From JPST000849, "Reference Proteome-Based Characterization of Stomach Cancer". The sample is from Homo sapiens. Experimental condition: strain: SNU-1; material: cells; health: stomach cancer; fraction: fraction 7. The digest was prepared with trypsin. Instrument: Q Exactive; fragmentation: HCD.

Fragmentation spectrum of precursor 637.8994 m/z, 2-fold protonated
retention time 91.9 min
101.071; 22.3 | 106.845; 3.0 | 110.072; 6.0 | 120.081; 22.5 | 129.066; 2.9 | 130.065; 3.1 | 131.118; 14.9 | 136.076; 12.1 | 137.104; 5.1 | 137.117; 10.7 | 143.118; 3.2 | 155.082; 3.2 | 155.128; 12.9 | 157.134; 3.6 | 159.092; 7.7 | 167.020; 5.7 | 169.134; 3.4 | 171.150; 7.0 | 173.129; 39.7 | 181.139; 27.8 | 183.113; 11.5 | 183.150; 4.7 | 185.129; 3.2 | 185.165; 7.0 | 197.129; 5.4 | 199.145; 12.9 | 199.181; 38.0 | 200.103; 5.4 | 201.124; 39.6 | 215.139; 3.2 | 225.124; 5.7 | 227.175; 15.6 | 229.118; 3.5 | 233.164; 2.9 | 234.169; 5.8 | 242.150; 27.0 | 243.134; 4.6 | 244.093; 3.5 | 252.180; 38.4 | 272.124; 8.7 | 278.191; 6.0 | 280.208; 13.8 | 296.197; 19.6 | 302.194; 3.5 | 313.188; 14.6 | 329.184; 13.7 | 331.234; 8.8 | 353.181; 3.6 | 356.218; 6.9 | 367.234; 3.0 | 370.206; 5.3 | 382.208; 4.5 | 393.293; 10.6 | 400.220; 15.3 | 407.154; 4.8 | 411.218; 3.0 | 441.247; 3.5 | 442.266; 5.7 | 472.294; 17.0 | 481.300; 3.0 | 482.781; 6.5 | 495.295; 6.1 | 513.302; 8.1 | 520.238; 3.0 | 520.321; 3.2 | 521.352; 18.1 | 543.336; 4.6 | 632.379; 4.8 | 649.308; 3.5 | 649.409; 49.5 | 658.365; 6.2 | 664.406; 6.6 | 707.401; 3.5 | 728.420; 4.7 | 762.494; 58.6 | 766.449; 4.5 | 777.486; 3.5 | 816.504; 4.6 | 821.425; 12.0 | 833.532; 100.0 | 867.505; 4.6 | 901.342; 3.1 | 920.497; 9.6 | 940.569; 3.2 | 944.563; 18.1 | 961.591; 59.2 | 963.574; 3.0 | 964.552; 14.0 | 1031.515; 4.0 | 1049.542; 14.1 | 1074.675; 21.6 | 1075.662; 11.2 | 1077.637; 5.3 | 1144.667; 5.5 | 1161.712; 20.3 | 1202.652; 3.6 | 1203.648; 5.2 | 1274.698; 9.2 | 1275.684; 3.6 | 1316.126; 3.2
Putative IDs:
1. ISLQAIQQLVR[Label:13C(6)] (99%)
Chemical formula: C50[13C]6H101N17O16
Precursor error: +2.3 ppm
Share of listed intensity explained: 56%
Bond coverage: 10 of 10
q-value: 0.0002
Source protein: Nuclear pore complex protein Nup155 (NUP155, O75694)
Protein positions: 776-786
Protein's organism: Homo sapiens
Fragment ions: {"y1": 181.139, "y2": 280.208, "y3": 393.293, "y4": 521.352, "y5": 649.409, "y6": 762.494, "y7": 833.532, "y8": 961.591, "y8²⁺": 481.300, "y9": 1074.675, "y10": 1161.712, "b2": 201.124, "b4": 442.266, "b5": 513.302, "y5-NH3": 632.379, "y7-NH3": 816.504, "y8-NH3": 944.563, "b2-H2O": 183.113, "b3-H2O": 296.197, "b5-H2O": 495.295, "b10-NH3": 1077.637, "a2": 173.129, "internal-AI-CO": 157.134, "internal-AI": 185.129, "internal-QA": 200.103, "internal-LQ": 242.150, "internal-LQA": 313.188, "internal-SLQ": 329.184, "internal-SLQA": 400.220, "internal-QAIQ": 441.247, "immonium Q": 101.071}